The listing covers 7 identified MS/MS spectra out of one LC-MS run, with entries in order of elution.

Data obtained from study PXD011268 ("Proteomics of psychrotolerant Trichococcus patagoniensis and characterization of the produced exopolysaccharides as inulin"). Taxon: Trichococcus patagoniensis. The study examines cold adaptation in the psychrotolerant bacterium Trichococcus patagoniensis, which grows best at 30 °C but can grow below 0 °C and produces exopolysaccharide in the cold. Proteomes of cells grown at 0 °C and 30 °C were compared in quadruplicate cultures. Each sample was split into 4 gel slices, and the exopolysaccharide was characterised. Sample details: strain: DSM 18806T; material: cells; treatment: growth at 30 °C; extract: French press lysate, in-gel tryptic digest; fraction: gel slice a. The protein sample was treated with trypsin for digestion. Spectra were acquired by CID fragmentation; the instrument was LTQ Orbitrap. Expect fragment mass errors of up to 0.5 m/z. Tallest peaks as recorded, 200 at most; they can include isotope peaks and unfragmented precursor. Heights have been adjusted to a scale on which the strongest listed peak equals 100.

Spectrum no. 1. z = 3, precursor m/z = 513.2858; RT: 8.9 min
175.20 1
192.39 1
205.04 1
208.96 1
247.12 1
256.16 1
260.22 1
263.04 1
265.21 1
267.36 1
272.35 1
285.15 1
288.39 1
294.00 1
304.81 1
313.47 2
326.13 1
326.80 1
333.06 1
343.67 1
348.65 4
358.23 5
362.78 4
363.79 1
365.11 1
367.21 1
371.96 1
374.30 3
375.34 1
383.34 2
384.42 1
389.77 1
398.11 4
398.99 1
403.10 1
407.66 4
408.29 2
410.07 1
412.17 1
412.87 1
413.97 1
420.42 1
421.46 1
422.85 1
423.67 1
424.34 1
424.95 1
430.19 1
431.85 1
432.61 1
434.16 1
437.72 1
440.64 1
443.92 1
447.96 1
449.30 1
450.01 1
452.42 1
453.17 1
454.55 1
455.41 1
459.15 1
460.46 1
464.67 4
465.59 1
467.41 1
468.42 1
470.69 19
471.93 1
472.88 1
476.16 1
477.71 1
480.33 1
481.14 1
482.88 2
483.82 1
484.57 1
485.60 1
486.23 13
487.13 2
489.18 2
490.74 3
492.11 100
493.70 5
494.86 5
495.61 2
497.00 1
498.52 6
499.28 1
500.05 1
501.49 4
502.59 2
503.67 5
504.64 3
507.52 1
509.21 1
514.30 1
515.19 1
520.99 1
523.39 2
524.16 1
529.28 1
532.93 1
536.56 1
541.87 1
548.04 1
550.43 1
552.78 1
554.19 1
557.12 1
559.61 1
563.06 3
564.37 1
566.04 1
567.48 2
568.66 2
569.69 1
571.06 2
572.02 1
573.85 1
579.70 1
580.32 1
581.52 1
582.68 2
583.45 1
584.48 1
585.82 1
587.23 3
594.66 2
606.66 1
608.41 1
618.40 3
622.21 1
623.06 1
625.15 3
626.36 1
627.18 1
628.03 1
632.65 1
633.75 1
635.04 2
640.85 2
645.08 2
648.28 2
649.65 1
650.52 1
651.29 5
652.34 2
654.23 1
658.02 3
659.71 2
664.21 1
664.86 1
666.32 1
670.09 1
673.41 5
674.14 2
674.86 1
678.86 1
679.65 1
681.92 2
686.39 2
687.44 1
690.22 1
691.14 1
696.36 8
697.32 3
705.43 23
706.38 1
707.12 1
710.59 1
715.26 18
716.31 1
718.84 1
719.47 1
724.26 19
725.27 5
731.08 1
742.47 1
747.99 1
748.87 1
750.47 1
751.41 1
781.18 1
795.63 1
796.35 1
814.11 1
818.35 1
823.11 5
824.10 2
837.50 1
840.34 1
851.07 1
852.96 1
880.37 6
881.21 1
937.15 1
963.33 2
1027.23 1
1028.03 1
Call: TGVRPNVVGM(ox)HARK, probability 99%
Calculated mass: 1536.8307 Da
Cleavages seen: 5 of 13
Organism: Trichococcus patagoniensis
Peak labels: 362.78 -> b7++, 407.66 -> y7++, 618.40 -> b12++, 625.15 -> b6+, 715.26 -> y6+, 716.31 -> y6+ isotope, 724.26 -> b7+, 725.27 -> b7+ isotope, 880.37 -> b9+, 881.21 -> b9+ isotope

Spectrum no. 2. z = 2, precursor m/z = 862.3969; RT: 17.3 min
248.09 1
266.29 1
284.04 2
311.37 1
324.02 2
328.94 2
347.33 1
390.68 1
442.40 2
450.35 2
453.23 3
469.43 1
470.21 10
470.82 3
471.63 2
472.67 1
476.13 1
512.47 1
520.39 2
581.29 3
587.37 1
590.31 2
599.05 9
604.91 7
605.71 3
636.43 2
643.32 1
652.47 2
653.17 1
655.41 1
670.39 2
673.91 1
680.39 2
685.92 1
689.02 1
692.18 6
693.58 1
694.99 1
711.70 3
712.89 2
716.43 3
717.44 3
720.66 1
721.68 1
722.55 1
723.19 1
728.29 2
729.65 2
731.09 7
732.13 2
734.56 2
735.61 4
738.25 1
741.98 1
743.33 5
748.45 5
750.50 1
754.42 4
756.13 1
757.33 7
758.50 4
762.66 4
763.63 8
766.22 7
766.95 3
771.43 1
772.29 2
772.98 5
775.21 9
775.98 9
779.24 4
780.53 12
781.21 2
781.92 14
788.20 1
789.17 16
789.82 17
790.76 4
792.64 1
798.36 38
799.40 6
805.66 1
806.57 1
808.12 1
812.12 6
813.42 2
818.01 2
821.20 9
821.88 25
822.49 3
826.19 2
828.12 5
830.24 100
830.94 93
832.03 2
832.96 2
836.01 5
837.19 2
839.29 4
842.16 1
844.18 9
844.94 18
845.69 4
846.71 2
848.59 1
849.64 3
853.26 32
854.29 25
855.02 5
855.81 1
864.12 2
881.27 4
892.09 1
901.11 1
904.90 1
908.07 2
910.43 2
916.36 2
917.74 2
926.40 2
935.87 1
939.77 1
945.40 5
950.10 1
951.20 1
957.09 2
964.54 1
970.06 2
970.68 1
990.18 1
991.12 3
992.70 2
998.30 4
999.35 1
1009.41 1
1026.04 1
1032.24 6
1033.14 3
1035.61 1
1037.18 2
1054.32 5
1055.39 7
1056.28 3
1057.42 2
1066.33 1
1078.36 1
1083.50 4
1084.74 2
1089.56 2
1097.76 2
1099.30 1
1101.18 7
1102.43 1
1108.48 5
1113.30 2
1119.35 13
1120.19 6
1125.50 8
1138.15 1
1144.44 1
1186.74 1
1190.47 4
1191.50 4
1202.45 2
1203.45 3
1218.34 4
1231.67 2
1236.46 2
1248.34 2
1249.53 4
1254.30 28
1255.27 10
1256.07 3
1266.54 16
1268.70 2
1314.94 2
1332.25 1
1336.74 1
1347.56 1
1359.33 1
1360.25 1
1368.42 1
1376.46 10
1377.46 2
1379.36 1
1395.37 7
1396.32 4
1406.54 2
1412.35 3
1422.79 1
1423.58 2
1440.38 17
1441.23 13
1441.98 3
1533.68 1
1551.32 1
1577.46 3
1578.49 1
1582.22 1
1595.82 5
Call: KAEEFSSM(ox)QAEWHK, probability 99%
Calculated mass: 1722.7672 Da
Cleavages seen: 9 of 13
Organism: Trichococcus patagoniensis
Peak labels: 453.23 -> y3-NH3+, 470.21 -> y3+, 581.29 -> y4-H2O+, 599.05 -> y4+, 670.39 -> y5+, 692.18 -> b6+, 779.24 -> b7+, 789.17 -> b13++ or y13-H2O++, 798.36 -> y6+, 799.40 -> y6+ isotope, 853.26 -> parent-H2O++, 926.40 -> b8+, 945.40 -> y7+, 1032.24 -> y8+, 1033.14 -> y8+ isotope, 1054.32 -> b9+, 1108.48 -> b10-NH3+, 1119.35 -> y9+, 1120.19 -> y9+ isotope, 1125.50 -> b10+, 1236.46 -> b11-H2O+, 1249.53 -> y10-NH3+, 1254.30 -> b11+, 1255.27 -> b11+ isotope, 1266.54 -> y10+, 1423.58 -> b12-NH3+, 1440.38 -> b12+, 1441.23 -> b12+ isotope

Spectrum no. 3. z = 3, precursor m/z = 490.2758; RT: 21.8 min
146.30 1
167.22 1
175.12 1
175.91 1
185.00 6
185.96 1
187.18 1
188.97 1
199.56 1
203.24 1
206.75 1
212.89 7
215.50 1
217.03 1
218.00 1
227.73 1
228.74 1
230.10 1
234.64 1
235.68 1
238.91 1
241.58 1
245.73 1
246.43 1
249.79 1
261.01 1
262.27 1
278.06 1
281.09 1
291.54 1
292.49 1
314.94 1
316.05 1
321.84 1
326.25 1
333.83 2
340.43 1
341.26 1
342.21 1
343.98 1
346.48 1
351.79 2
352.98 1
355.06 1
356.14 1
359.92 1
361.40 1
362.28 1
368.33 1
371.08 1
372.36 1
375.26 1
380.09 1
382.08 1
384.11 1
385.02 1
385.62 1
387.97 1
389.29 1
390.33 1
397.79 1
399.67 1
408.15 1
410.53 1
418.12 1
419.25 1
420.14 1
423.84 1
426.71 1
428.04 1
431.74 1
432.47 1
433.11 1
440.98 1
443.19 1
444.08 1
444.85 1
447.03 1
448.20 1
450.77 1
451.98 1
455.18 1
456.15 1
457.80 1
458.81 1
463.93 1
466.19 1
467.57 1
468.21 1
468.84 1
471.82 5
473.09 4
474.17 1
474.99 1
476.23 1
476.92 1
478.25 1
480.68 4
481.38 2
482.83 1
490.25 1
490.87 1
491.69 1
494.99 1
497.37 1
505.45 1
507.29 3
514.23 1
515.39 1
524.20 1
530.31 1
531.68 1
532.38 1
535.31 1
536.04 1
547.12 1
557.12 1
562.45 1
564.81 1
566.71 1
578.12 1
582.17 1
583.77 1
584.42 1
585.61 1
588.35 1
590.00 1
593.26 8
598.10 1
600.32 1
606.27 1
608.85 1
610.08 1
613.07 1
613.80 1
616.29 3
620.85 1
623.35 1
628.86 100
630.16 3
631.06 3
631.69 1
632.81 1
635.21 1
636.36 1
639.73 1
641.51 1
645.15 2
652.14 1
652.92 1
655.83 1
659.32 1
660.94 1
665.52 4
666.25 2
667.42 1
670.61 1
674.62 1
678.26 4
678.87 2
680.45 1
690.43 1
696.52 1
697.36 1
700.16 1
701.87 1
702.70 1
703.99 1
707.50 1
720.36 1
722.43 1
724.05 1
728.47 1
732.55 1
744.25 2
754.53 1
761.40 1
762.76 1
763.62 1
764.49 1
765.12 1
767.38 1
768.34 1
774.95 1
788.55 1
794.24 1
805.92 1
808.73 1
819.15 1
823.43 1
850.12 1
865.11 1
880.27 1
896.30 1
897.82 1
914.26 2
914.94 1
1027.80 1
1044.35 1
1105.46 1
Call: IVAGDVPDTLANKR, probability 90%
Calculated mass: 1467.8045 Da
Cleavages seen: 4 of 13
Organism: Trichococcus patagoniensis
Peak labels: 185.00 -> a2+, 507.29 -> y9++, 593.26 -> y11++, 628.86 -> y12++, 678.26 -> y13++

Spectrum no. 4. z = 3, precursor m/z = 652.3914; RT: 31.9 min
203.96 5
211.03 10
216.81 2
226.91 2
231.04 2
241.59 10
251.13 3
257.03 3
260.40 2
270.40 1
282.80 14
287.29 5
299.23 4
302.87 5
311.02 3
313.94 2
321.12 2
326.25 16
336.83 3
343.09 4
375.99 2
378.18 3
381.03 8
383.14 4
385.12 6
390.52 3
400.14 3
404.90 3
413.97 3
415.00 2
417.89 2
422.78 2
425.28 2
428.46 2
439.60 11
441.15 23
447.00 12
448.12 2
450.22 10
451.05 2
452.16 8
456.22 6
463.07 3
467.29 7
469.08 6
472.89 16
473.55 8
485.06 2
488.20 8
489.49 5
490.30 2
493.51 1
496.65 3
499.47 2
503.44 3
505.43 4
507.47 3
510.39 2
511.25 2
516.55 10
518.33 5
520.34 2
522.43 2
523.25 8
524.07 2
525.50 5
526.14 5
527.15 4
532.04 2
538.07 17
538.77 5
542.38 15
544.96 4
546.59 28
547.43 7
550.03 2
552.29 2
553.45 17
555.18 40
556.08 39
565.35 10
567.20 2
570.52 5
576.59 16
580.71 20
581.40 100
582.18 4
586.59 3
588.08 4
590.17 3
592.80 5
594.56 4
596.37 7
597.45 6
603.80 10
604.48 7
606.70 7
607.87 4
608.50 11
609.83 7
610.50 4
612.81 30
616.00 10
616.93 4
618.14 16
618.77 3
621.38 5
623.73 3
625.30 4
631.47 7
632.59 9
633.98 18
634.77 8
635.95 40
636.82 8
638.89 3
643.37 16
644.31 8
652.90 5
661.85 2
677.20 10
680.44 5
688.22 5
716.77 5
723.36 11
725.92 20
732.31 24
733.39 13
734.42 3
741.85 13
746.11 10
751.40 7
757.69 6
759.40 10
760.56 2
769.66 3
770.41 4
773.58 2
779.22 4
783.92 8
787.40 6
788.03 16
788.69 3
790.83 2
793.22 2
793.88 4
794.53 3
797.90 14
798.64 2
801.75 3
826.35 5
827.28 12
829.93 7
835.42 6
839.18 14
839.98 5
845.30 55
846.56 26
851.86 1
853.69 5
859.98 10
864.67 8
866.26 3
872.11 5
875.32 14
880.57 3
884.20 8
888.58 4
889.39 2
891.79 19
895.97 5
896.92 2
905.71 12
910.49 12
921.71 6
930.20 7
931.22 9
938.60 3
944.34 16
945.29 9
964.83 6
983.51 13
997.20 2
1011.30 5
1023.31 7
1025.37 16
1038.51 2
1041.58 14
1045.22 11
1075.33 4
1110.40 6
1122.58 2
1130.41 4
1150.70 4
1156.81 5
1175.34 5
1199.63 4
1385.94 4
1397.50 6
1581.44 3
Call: LDKSKGPIATVLVQSGTLK, probability 90%
Calculated mass: 1954.1463 Da
Cleavages seen: 7 of 18
Organism: Trichococcus patagoniensis
Peak labels: 211.03 -> b2-H2O+, 472.89 -> y9++, 612.81 -> b12++, 725.92 -> b14++, 732.31 -> y7+, 733.39 -> y7+ isotope, 797.90 -> b16++, 827.28 -> y8-H2O+, 839.18 -> b8+, 845.30 -> y8+, 910.49 -> b9+, 944.34 -> y9+, 945.29 -> y9+ isotope, 1110.40 -> b11+

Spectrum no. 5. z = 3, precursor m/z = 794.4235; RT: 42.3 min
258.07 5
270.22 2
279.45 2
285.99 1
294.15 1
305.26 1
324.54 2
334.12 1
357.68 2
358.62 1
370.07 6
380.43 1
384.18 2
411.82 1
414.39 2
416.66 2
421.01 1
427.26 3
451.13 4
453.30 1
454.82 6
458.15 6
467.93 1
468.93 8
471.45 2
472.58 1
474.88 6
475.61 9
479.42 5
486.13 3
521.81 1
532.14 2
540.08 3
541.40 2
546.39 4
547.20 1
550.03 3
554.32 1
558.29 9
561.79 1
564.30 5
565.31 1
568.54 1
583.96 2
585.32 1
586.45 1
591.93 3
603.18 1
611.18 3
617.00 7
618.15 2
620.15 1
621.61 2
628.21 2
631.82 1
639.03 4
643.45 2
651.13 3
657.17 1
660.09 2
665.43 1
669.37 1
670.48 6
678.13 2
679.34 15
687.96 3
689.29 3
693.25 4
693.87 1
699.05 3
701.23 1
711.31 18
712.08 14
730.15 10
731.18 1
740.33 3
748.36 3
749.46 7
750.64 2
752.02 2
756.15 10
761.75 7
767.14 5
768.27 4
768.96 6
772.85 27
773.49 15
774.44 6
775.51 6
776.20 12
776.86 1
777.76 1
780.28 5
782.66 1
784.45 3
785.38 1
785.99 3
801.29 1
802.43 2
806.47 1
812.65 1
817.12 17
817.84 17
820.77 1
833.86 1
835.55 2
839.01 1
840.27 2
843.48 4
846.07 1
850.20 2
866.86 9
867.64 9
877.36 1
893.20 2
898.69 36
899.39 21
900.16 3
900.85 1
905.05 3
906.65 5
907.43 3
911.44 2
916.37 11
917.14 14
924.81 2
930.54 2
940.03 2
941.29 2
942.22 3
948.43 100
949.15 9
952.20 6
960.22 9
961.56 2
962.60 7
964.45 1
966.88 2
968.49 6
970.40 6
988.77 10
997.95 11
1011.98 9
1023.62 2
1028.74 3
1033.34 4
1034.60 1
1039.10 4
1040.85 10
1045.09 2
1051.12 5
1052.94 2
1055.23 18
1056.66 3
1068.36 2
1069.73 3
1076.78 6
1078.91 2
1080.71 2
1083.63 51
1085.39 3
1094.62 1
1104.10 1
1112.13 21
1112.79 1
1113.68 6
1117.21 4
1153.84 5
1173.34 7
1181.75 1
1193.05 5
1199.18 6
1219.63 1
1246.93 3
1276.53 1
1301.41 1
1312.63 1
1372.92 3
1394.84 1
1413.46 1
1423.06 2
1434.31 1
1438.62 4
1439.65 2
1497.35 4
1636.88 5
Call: SKGNVVYPDM(ox)LVDRFGLDALR, probability 99%
Calculated mass: 2380.2209 Da
Cleavages seen: 9 of 20
Organism: Trichococcus patagoniensis
Peak labels: 270.22 -> y2-H2O+, 486.13 -> b5+, 711.31 -> y12++, 748.36 -> b7+, 768.96 -> y13++, 773.49 -> y7-H2O+, 817.84 -> y14++, 899.39 -> y15++, 948.43 -> y16++, 997.95 -> y17++, 1011.98 -> b18++, 1055.23 -> y18++, 1083.63 -> y19++

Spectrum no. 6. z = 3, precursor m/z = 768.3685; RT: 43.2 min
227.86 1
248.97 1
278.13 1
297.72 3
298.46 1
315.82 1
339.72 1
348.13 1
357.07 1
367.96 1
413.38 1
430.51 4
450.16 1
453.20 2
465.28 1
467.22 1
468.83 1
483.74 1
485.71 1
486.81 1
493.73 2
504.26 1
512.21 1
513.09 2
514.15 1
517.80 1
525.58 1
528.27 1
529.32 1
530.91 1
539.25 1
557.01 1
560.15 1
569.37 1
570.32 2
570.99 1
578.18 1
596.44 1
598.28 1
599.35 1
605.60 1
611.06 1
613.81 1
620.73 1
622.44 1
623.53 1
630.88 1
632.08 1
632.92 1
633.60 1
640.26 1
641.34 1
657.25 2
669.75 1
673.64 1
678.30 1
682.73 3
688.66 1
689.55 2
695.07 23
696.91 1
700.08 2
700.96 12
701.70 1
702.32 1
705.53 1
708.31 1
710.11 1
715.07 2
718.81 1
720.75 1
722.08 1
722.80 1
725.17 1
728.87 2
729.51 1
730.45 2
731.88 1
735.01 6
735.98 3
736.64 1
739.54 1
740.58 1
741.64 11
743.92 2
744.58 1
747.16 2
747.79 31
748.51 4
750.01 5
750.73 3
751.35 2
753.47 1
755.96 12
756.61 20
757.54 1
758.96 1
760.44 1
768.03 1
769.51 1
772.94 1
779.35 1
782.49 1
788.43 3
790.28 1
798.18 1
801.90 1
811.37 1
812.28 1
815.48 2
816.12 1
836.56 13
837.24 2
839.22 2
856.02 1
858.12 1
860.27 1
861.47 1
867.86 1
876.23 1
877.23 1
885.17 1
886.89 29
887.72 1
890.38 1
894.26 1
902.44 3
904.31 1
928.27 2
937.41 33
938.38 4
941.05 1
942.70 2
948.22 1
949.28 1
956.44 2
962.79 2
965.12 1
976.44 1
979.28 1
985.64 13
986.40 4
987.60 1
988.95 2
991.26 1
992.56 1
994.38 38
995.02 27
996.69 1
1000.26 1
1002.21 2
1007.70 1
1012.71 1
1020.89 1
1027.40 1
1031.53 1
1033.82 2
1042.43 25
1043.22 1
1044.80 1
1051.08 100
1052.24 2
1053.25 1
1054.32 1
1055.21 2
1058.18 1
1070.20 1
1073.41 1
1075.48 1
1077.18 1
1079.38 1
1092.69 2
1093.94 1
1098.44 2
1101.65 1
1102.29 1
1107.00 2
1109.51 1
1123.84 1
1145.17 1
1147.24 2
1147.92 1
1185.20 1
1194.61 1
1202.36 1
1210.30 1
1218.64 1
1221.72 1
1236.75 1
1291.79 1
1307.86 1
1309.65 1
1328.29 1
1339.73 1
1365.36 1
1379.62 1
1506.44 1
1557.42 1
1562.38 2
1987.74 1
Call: TTLNTTDFAEAFSHGVETAYK, probability 99%
Calculated mass: 2302.0754 Da
Cleavages seen: 7 of 20
Organism: Trichococcus patagoniensis
Peak labels: 695.07 -> y19-H2O+++, 735.01 -> y20+++, 747.16 -> b7+, 788.43 -> b15-H2O++, 836.56 -> y15++, 886.89 -> y16++, 902.44 -> b17-H2O++, 937.41 -> y17++, 985.64 -> y18-H2O++, 994.38 -> y18++, 1042.43 -> y19-H2O++ or y19-NH3++, 1051.08 -> y19++

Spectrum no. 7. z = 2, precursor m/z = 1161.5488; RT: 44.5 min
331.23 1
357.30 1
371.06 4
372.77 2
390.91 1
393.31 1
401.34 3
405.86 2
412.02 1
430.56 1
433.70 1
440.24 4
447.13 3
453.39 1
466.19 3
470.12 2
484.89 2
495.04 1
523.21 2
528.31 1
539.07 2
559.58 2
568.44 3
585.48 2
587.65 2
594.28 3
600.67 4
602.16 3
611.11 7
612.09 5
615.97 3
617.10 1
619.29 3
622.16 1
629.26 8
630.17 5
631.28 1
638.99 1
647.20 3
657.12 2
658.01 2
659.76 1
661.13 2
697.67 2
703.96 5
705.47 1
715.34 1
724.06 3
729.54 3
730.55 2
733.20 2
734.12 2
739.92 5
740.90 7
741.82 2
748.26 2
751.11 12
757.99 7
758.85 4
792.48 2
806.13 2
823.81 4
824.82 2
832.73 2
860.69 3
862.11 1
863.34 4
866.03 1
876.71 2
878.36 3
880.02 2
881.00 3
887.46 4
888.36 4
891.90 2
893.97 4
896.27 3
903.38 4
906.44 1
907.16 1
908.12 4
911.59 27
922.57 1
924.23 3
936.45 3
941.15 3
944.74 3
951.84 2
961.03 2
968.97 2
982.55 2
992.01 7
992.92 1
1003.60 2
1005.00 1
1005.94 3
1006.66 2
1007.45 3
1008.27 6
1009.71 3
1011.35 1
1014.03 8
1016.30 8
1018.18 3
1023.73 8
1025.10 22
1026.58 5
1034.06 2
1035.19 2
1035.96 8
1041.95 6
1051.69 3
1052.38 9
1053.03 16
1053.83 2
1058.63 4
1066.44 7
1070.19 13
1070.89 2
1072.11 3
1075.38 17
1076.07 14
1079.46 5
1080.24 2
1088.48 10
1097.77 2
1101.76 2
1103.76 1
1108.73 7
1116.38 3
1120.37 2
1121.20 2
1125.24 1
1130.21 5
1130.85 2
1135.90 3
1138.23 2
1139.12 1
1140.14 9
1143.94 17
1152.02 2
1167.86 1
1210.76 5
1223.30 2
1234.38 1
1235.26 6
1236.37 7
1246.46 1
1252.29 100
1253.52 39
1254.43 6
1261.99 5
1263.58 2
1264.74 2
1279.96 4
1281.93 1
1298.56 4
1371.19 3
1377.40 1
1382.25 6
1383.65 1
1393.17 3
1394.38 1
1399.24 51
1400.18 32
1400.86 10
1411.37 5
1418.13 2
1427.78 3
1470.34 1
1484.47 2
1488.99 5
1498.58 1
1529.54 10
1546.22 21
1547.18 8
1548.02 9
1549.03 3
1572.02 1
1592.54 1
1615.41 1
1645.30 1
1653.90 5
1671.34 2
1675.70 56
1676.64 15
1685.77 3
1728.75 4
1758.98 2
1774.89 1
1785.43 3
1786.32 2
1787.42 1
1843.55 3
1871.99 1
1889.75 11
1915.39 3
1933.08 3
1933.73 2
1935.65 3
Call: TATC(cam)NVEFFPMLC(cam)GSAFKNK, probability 99%
Calculated mass: 2321.0643 Da
Cleavages seen: 8 of 19
Organism: Trichococcus patagoniensis
Peak labels: 371.06 -> y3-H2O+, 405.86 -> a4+, 734.12 -> y7-NH3+, 751.11 -> y7+, 757.99 -> b7-H2O+, 758.85 -> b7-H2O+ isotope, 1025.10 -> y17++, 1052.38 -> b9-H2O+, 1053.03 -> b9-NH3+, 1070.19 -> b9+, 1075.38 -> y18++, 1088.48 -> b19++, 1252.29 -> y11+, 1399.24 -> y12+, 1400.18 -> y12+ isotope, 1411.37 -> b12+, 1529.54 -> y13-NH3+, 1675.70 -> y14+, 1676.64 -> y14+ isotope